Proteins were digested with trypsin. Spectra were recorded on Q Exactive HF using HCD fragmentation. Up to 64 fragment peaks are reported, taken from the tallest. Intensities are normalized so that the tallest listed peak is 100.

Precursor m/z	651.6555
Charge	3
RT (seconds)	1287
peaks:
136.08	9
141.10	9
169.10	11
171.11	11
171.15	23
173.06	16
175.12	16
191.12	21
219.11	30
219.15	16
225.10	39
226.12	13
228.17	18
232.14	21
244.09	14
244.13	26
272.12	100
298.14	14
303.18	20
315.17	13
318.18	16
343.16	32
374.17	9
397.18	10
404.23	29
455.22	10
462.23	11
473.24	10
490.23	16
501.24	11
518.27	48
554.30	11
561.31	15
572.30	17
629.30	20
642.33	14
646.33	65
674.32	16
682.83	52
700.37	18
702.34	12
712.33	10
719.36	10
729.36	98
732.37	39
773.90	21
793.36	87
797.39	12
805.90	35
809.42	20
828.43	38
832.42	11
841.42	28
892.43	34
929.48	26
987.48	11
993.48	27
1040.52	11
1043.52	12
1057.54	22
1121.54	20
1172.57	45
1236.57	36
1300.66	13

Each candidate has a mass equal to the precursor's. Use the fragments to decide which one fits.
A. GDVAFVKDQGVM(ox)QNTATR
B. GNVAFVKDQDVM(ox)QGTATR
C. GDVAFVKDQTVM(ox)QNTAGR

Option: C; peptide: GDVAFVKDQTVM(ox)QNTAGR. Totals of matched b and y ions: 13 for A, 1 for B and 21 for C.

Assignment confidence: 99%
Fragment ions:
ion	m/z
y1	175.12
y2	232.14
y3	303.18
y4	404.23
y5	518.27
y6	646.33
y7	793.36
y7++	397.18
y8	892.43
y9	993.48
y10	1121.54
y11	1236.57
y12++	682.83
y13++	732.37
y14++	805.90
y15++	841.42
b2	173.06
b3	272.12
b4	343.16
b5	490.23
b8	832.42
y5-NH3	501.24
y6-NH3	629.30
y7-CH4SO	729.36
y8-CH4SO	828.43
y9-CH4SO	929.48
y10-CH4SO	1057.54
y11-CH4SO	1172.57
y12-CH4SO	1300.66
y12-NH3++	674.32
y14-CH4SO++	773.90
y14-NH3++	797.39
y15-CH4SO++	809.42
b7-NH3	700.37
b10-H2O	1043.52
a3	244.13
a4	315.17
a5	462.23
int(VA)	171.11
int(AF-CO)	191.12
int(AF)	219.11
int(VK)	228.17
int(DQ)	244.09
int(VAF)	318.18
int(KDQT)	473.24